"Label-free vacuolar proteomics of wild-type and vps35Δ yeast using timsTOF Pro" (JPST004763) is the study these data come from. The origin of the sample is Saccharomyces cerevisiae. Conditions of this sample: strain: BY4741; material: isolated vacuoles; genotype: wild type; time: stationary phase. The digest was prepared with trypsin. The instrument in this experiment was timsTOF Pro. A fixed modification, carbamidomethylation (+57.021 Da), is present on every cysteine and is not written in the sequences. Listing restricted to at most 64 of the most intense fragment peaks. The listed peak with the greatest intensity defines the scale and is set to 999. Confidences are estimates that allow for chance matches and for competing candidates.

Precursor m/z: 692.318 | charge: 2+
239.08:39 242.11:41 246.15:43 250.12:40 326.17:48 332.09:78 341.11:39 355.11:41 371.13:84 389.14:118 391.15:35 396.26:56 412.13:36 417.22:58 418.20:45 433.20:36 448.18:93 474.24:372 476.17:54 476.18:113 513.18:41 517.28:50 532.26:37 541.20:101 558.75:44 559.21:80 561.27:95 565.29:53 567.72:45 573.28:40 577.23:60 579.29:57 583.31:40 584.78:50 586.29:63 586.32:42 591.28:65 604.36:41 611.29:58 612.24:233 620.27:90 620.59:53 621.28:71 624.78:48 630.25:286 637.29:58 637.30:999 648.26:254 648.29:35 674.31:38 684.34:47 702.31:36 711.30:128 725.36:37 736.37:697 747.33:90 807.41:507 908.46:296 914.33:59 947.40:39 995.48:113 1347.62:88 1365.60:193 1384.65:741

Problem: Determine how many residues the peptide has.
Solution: Its length is 13 residues.

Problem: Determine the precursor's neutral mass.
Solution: 1382.621 Da = 2 × (m/z − 1.00728).

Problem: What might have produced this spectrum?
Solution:
- SDWSTAVYGGNAR [almost certain]

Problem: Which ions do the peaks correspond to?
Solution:
ion	m/z
y6	637.30
y7	736.37
y8	807.41
y5	474.24
y9	908.46
b6-H2O	630.25
b6	648.26
b3	389.14
y10	995.48
b4	476.18
a4	448.18
b7	747.33
y6-NH3	620.27
b3-H2O	371.13
b5-H2O	559.21
y11++	591.28
b5	577.23
y4	417.22
y2	246.15

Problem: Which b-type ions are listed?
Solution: b3, b4, b5, b6 and b7.

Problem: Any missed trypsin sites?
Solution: None.

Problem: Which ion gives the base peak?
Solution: The signal at m/z 637.30 is annotated y6: the last 6 residues (YGGNAR), charge 1+.

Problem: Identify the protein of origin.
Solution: Regulation of enolase protein 1 (REE1, P40893), residues 113 to 125.